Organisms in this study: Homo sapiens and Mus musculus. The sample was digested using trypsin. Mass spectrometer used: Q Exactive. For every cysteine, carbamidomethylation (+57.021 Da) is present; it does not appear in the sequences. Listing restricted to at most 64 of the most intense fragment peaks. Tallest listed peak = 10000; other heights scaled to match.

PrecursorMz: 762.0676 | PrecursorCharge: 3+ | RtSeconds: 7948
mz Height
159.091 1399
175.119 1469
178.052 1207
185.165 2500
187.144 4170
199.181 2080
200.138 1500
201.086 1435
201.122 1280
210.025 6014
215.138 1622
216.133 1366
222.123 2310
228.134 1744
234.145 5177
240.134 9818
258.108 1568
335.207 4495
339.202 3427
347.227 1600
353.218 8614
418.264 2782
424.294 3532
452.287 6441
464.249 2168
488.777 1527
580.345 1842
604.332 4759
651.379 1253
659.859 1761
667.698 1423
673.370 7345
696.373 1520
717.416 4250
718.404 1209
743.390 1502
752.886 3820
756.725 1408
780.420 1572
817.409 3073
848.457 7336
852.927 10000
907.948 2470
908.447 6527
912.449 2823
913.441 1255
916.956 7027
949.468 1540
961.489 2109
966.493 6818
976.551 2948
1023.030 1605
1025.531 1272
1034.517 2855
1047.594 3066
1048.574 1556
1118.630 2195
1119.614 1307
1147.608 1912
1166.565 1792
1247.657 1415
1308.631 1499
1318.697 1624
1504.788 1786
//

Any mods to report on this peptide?
Yes, as follows: cyclisation to pyroglutamate on the N-terminus.

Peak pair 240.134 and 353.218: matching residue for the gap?
A gap of 113.084 fits leucine or isoleucine (L/I), residue mass 113.084.

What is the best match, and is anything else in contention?
[-17.0265]-QKIVQAEGEAEAAKMLGEALSK [confident]

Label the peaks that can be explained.
234.145,y2
347.227,y3
418.264,y4
604.332,y6
717.416,y7
848.457,y8
976.551,y9
488.777,y9 2+
1047.594,y10
1118.630,y11
1247.657,y12
1318.697,y13
659.859,y13 2+
1504.788,y15
752.886,y15 2+
817.409,y16 2+
852.927,y17 2+
916.956,y18 2+
1023.030,y20 2+
240.134,b2
353.218,b3
452.287,b4
580.345,b5
651.379,b6
780.420,b7
966.493,b9
1166.565,b11
1308.631,b13
216.133,y2-H2O
201.122,y4-NH3 2+
907.948,y18-H2O 2+
908.447,y18-NH3 2+
222.123,b2-H2O
335.207,b3-H2O
949.468,b9-NH3
424.294,a4
200.138,internal AK
201.086,internal AE
228.134,internal VQ
258.108,internal AEG

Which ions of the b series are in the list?
b2, b3, b4, b5, b6, b7, b9, b11 and b13.

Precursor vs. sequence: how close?
Calculated m/z 762.0666 implies an error of +1.3 ppm.

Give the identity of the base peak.
The ion observed at m/z 852.927 is y17 2+. It represents the last 17 residues (AEGEAEAAKMLGEALSK), charge 2+.